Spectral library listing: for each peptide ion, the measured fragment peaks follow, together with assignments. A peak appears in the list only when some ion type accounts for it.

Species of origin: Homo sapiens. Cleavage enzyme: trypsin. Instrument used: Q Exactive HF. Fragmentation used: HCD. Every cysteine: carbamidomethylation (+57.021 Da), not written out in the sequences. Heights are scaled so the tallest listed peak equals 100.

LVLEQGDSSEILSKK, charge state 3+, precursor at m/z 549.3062
129.102	52	y(1)-H2O
130.086	18	y(1)-NH3
147.113	35	y(1)
185.165	100	a(2)
213.160	41	b(2)
215.139	29	int(LE-CO)
216.134	13	int(SK)
243.134	19	int(LE)
275.208	10	y(2)
362.240	26	y(3)
475.325	23	y(4)
587.309	24	y(11)-H2O++
587.804	44	y(11)-NH3++
588.410	17	y(5)
651.838	33	y(12)-H2O++
717.376	13	y(13)++
804.484	15	y(7)
891.513	22	y(8)
1063.561	43	y(10)
1174.596	15	y(11)-NH3
1191.628	13	y(11)
Certainty: high

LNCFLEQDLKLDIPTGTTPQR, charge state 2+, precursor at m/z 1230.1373
175.119	7	y(1)
228.134	3	b(2)
308.105	3	int(CF)
383.203	9	y(3)-NH3
388.165	14	b(3)
400.231	11	y(3)
421.189	7	int(CFL)
422.150	4	int(NCF)
501.276	7	y(4)
535.235	10	b(4)
648.311	3	b(5)
659.351	3	y(6)
857.447	100	y(8)
970.533	50	y(9)
1020.442	9	b(8)
1085.558	27	y(10)
1116.549	7	y(19)++
1198.636	33	y(11)
1221.120	8	parent-H2O++
1326.738	18	y(12)
1439.827	23	y(13)
1489.737	16	b(12)
1537.815	3	y(14)-NH3
1554.860	12	y(14)
1602.825	9	b(13)
1665.876	4	y(15)-NH3
1682.893	14	y(15)
1794.945	6	y(16)-NH3
1811.974	11	y(16)
1925.026	6	y(17)
Certainty: high